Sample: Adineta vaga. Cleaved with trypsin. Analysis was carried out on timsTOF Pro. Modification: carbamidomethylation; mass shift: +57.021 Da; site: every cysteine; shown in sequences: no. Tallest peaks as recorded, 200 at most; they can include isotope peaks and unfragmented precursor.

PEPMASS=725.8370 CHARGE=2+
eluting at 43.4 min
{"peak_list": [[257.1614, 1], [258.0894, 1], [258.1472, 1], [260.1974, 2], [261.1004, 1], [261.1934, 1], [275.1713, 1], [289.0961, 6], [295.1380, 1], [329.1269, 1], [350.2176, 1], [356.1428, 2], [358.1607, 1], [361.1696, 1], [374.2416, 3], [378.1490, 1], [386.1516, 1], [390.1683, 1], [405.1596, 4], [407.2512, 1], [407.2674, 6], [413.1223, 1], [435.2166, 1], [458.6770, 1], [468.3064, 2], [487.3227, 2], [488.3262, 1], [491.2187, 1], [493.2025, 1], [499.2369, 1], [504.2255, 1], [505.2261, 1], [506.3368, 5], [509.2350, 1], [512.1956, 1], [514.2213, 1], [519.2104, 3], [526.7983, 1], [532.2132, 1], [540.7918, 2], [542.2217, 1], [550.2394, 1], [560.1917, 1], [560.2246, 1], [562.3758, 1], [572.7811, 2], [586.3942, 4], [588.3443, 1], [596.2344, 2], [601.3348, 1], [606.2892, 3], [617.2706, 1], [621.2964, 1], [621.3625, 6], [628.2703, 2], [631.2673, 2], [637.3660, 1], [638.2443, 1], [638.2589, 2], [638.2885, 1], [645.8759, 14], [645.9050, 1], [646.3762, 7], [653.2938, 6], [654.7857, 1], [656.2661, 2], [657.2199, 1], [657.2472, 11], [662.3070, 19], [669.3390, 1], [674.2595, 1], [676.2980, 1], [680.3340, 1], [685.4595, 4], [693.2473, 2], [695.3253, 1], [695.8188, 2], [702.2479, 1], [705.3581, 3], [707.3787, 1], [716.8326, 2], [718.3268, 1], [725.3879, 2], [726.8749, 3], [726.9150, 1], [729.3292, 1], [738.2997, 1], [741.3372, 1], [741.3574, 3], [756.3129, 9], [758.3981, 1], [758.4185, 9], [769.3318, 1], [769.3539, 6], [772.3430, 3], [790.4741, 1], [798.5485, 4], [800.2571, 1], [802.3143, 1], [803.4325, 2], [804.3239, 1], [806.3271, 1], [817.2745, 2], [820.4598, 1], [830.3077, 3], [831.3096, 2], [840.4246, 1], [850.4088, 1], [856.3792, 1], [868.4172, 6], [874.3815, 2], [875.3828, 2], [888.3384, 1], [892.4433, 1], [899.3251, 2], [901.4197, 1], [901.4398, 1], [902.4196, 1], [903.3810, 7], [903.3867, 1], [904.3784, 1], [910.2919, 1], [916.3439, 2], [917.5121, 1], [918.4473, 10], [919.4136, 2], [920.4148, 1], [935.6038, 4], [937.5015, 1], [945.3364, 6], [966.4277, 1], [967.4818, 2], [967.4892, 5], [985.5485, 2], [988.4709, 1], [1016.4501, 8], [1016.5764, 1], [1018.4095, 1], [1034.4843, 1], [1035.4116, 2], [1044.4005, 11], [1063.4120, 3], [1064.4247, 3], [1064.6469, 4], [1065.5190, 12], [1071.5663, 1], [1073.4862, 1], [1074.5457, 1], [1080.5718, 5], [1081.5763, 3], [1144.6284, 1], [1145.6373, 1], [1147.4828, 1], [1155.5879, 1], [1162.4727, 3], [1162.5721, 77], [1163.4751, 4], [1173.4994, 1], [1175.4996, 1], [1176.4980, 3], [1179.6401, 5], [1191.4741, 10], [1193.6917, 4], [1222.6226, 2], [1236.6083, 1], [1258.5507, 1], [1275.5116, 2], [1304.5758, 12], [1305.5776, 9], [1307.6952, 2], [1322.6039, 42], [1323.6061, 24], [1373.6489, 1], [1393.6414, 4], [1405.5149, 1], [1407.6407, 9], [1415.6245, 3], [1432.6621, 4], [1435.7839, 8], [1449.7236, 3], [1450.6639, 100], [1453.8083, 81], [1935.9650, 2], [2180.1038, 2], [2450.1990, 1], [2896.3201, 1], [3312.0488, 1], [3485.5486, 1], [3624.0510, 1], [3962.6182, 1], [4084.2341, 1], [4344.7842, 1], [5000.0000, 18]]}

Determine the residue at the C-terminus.
Lysine (K)

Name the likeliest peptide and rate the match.
GACPFCHDVFLK
Match confidence: high, 99%

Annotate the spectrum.
y2 (260.1974), y3 (407.2674), y4 (506.3368), y5 (621.3625), y6 (758.4185), y7 (918.4473), y8 (1065.5190), y9 (1162.5721), y10 (1322.6039), y11 (1393.6414), b3 (289.0961), b4 (386.1516), b6 (693.2473), b7 (830.3077), b8 (945.3364), b9 (1044.4005), b10 (1191.4741), b10++ (596.2344), y4-H2O (488.3262), y7-NH3 (901.4197), y9-H2O++ (572.7811), y10-NH3++ (653.2938), a3 (261.1004), a7 (802.3143), a10 (1163.4751), parent-H2O++ (716.8326), parent (1450.6639), int. ACP (329.1269), int. CPF (405.1596), int. CHD (413.1223), int. CHDV (512.1956), int. PFCH (542.2217), int. FCHD (560.1917), int. PFCHD (657.2472), int. PFCHDV (756.3129), b7 M+1 (831.3096), y10 M+1 (1323.6061)

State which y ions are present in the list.
y2, y3, y4, y5, y6, y7, y8, y9, y10 and y11.

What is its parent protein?
CLIC N-terminal domain-containing protein (XAT740_LOCUS29644, A0A815ERM4, Adineta ricciae), residues 38 to 49; number of other genes with the same peptide: 2.

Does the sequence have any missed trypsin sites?
Zero missed sites.

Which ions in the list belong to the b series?
b3, b4, b6, b7, b8, b9 and b10.